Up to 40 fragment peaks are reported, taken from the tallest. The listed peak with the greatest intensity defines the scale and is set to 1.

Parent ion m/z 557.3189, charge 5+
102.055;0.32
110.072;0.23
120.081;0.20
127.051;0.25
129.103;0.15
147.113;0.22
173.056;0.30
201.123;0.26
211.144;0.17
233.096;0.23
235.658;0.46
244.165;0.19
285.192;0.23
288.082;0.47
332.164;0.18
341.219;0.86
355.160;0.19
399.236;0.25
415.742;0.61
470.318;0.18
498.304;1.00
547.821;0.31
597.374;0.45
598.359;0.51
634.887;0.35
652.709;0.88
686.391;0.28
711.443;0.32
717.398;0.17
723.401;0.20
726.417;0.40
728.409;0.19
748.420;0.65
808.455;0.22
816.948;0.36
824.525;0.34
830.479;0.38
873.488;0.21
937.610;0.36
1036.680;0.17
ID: LREVVETPLLHPERFVNLGIEPPK
Probability: 90%
Modifications: none | Molecular formula: C128H208N34O35 | Calculated mass: 2781.5541 Da | Precursor mass error: +1.4 ppm | Backbone bonds with an ion: 11 of 23 | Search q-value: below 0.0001 | Organism: Mus musculus | Measured neutral mass: 2781.558 Da | Order taken from the database: L1-E3, P8-L9, P12-E21
Labelled peaks:
102.055;0.32 "imm E"
110.072;0.23 "imm H"
120.081;0.20 "imm F"
127.051;0.25 "?"
129.103;0.15 "y1-H2O"
147.113;0.22 "y1"
173.056;0.30 "?"
201.123;0.26 "?"
211.144;0.17 "internal PL"
233.096;0.23 "?"
235.658;0.46 "?"
244.165;0.19 "y2"
285.192;0.23 "?"
288.082;0.47 "?"
332.164;0.18 "?"
341.219;0.86 "y3"
355.160;0.19 "?"
399.236;0.25 "b3"
415.742;0.61 "?"
470.318;0.18 "?"
498.304;1.00 "b4"
547.821;0.31 "?"
597.374;0.45 "b5"
598.359;0.51 "?"
634.887;0.35 "?"
652.709;0.88 "y17+++"
686.391;0.28 "y18+++"
711.443;0.32 "?"
717.398;0.17 "?"
723.401;0.20 "?"
726.417;0.40 "b6"
728.409;0.19 "?"
748.420;0.65 "y13++"
808.455;0.22 "?"
816.948;0.36 "y14++"
824.525;0.34 "?"
830.479;0.38 "?"
873.488;0.21 "y15++"
937.610;0.36 "?"
1036.680;0.17 "?"

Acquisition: The sample was prepared from Mus musculus. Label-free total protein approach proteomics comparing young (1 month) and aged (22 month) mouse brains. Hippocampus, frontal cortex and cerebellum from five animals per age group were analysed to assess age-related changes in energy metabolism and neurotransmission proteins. The proteins underwent trypsin digestion. Setup: Q Exactive HF, HCD.